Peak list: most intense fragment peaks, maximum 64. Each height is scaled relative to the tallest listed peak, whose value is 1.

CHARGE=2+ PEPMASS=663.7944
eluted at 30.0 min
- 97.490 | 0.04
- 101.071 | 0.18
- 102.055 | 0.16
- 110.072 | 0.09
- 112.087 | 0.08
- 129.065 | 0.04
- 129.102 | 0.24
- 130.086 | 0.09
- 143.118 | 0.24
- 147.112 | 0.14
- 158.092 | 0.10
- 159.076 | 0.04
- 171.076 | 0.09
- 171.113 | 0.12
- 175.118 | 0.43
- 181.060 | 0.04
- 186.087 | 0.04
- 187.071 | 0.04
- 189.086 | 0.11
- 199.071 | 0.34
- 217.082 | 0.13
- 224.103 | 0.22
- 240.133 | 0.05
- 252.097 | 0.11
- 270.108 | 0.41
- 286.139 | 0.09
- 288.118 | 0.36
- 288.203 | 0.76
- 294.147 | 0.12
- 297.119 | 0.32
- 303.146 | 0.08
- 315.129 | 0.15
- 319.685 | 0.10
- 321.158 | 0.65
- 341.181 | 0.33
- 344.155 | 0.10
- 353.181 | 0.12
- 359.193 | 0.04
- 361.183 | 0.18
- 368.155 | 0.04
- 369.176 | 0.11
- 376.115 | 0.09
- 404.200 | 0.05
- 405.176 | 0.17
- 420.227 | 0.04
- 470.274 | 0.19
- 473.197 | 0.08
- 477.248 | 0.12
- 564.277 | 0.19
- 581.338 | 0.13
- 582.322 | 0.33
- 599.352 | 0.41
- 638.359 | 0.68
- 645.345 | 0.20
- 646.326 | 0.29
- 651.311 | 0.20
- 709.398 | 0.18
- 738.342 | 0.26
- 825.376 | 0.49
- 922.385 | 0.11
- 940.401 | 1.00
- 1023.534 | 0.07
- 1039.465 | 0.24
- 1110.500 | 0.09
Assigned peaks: 147.112 y1; 420.227 y3; 477.248 y4; 564.277 y5; 651.311 y6; 738.342 y7; 825.376 y8; 940.401 y9; 1039.465 y10; 1110.500 y11; 217.082 b2; 288.118 b3; 129.102 y1-H2O; 130.086 y1-NH3; 922.385 y9-H2O; 199.071 b2-H2O; 270.108 b3-H2O; 369.176 b4-H2O; 102.055 a1; 189.086 a2; 286.139 int(AVD)
Leading candidate: ESAVDSSSSGLC[Carbamidomethyl]K [0.99]
Mods: carbamidomethylation on C12 | Formula: C51H87N15O24S | Theoretical neutral mass: 1325.5769 Da | Protein: La-related protein 7 (Larp7, I3PQW3) | Location: 232-244 | Taxon: Mus musculus

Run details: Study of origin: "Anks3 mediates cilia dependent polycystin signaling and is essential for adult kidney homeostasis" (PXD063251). Material from Mus musculus was analysed. Sample details: strain: Pkd1 flox/flox; Pax8rtTA; TetOCre; material: primary kidney cell culture; extract: anti-Anks3 immunoprecipitate, 75 kDa gel band. For digestion, trypsin was used. Measured on Q Exactive Plus.